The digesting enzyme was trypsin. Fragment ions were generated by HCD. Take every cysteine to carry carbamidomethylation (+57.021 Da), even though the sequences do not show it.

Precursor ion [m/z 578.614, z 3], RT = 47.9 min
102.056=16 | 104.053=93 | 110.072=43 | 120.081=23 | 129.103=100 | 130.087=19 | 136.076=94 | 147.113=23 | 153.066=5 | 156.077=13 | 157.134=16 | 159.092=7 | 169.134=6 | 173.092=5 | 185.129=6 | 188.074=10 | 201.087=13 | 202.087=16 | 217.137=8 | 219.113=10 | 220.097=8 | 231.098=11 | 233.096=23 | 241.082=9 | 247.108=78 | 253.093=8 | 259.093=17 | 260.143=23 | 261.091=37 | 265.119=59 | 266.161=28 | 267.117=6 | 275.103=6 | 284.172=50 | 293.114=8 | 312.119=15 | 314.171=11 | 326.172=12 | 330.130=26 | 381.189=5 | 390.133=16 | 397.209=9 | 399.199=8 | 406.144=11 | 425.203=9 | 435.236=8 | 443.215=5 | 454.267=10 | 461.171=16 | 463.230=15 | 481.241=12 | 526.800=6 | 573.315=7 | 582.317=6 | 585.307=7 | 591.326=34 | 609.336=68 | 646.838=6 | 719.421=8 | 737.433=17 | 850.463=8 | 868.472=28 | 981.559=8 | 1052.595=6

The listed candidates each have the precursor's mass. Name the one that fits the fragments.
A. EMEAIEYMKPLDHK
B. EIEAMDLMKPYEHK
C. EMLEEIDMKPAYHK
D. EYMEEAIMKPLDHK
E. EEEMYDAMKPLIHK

Candidate D. Matched ions (b and y): 9 for A, 3 for B, 3 for C, 11 for D and 5 for E.

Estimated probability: 99%
Peaks accounted for: {"147.11": "y1", "284.17": "y2", "399.20": "y3", "609.34": "y5", "737.43": "y6", "868.47": "y7", "981.56": "y8", "1052.60": "y9", "526.80": "y9^2+", "591.33": "y10^2+", "293.11": "b2", "129.10": "y1-18", "130.09": "y1-17", "266.16": "y2-18", "381.19": "y3-18", "719.42": "y6-18", "850.46": "y7-18", "582.32": "y10-18^2+", "646.84": "y11-18^2+", "275.10": "b2-18", "406.14": "b3-18", "102.06": "a1", "265.12": "a2", "157.13": "int(AI-28)", "173.09": "int(EA-28)", "185.13": "int(AI)", "201.09": "int(EA)", "231.10": "int(EE-28)", "233.10": "int(ME-28)", "241.08": "int(EE-18)", "253.09": "int(DH)", "259.09": "int(EE)", "260.14": "int(MK)", "261.09": "int(ME)", "312.12": "int(EEA-18)", "314.17": "int(EAI)", "326.17": "int(PLD)", "330.13": "int(EEA)", "390.13": "int(MEE)", "443.22": "int(EEAI)", "454.27": "int(KPLD)", "461.17": "int(MEEA)", "463.23": "int(PLDH)", "104.05": "immonium M", "110.07": "immonium H", "136.08": "immonium Y"}